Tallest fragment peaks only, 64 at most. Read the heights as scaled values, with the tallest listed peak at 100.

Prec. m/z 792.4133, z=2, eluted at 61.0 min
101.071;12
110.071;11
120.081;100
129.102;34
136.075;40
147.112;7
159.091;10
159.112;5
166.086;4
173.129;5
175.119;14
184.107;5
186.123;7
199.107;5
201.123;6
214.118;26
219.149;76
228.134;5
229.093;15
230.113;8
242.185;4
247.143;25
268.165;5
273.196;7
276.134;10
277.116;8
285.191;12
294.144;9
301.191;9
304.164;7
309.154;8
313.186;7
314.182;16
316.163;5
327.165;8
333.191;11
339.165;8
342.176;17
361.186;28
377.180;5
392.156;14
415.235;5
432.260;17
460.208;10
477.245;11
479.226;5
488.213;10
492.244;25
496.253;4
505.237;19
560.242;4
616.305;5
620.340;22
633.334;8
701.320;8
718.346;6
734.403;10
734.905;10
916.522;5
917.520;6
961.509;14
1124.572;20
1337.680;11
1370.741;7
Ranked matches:
- FVGGVYGGNIKPTQF	0.99
Protein's organism: Drosophila melanogaster
Precursor neutral mass: 1582.812 Da
Termini: one end was not made by the enzyme
Order not fixed by the main ion series: F1-V2, G7-I10, P12-T13
Fragment ions: 101.071 Q immonium, 120.081 F immonium, 136.075 Y immonium, 166.086 y1+, 199.107 int. PT, 214.118 int. VGG, 219.149 a2+, 228.134 int. NI, 229.093 int. GGN, 230.113 int. TQ, 242.185 int. IK, 247.143 b2+, 276.134 y2-H2O+, 277.116 y2-NH3+, 294.144 y2+, 304.164 b3+, 309.154 int. PTQ-H2O, 313.186 int. VGGV, 327.165 int. PTQ, 333.191 a4+, 342.176 int. GGNI, 361.186 b4+, 377.180 y3-H2O+, 392.156 int. YGGN, 415.235 y7-H2O++, 492.244 y4+, 620.340 y5+, 961.509 y9+, 1124.572 y10+, 1337.680 y13+

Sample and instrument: The analysed material came from Drosophila melanogaster. The peptides result from digestion with trypsin. The instrument in this experiment was Q Exactive; ions were fragmented by HCD.